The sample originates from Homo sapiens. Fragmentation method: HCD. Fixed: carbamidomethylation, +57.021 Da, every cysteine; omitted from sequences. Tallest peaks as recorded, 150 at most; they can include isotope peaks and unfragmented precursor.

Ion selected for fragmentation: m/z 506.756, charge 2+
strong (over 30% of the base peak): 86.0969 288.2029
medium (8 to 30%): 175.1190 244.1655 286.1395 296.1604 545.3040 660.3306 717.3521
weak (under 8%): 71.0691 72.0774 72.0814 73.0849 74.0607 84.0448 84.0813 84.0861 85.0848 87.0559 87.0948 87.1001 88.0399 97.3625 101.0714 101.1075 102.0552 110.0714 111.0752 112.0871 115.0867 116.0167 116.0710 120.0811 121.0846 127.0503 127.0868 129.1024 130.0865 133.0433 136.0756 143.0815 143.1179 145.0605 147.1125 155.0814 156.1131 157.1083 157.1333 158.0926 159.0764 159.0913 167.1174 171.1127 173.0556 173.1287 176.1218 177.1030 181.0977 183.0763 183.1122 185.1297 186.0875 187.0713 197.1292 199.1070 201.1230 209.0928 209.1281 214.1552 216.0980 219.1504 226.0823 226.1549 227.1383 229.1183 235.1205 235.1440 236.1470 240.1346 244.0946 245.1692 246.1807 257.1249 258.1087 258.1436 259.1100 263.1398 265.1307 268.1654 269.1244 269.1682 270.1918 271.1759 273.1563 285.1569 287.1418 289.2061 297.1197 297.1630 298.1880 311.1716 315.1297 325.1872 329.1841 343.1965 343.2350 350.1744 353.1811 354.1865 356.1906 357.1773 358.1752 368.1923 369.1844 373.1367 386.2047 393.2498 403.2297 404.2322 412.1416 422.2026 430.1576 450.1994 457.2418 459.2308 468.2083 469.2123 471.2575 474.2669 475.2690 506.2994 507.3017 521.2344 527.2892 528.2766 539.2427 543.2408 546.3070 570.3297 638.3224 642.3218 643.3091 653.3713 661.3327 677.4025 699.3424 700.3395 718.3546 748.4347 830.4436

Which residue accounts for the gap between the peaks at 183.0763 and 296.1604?
The distance between the peaks is 113.0841, which fits the residue mass of leucine or isoleucine (L/I), 113.0841.

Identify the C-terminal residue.
R (arginine).

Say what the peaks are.
a(1) (84.0448); L/I immonium (86.0969); L/I immonium 13C (87.1001); D immonium (88.0399); Q immonium (101.0714); R-NH3 immonium (112.0871); internal AA-CO (115.0867); internal AA (143.0815); internal LG-CO (143.1179); internal GD-CO (145.0605); a(2) (155.0814); y(1)-H2O (157.1083); internal AL-CO (157.1333); y(1)-NH3 (158.0926); internal DA-CO (159.0764); internal LG (171.1127); internal GD (173.0556); y(1) (175.1190); y(1) 13C (176.1218); b(2) (183.0763); internal AL (185.1297); internal DA (187.0713); internal DI-CO (201.1230); internal DI (229.1183); internal GDA (244.0946); internal DAA (258.1087); internal DAA 13C (259.1100); a(3) (268.1654); a(3) 13C (269.1682); y(2)-H2O (270.1918); y(2)-NH3 (271.1759); y(5)++ (273.1563); internal LGD (286.1395); internal LGD 13C (287.1418); y(2) (288.2029); y(2) 13C (289.2061); b(3) (296.1604); b(3) 13C (297.1630); internal GDAA (315.1297); a(4) (325.1872); y(7)-H2O++ (350.1744); b(4) (353.1811); b(4) 13C (354.1865); internal ALGD (357.1773); internal DAAD (373.1367); y(3)-NH3 (386.2047); y(3) (403.2297); y(3) 13C (404.2322); b(5)-H2O (450.1994); y(4)-NH3 (457.2418); b(5) (468.2083); b(5) 13C (469.2123); y(4) (474.2669); y(4) 13C (475.2690); b(6)-H2O (521.2344); y(5)-H2O (527.2892); y(5)-NH3 (528.2766); b(6) (539.2427); y(5) (545.3040); y(5) 13C (546.3070); y(6)-H2O (642.3218); y(6)-NH3 (643.3091); y(6) (660.3306); y(6) 13C (661.3327); y(7)-H2O (699.3424); y(7)-H2O 13C (700.3395); y(7) (717.3521); y(7) 13C (718.3546); y(8) (830.4436)

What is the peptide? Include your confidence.
(pyro)-QALGDAADIR
Match confidence: confident

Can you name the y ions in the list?
y1, y2, y3, y4, y5, y6, y7 and y8.

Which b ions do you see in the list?
b2, b3, b4, b5 and b6.

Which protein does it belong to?
Metalloproteinase inhibitor 1 (TIMP1, P01033), residues 73 to 82.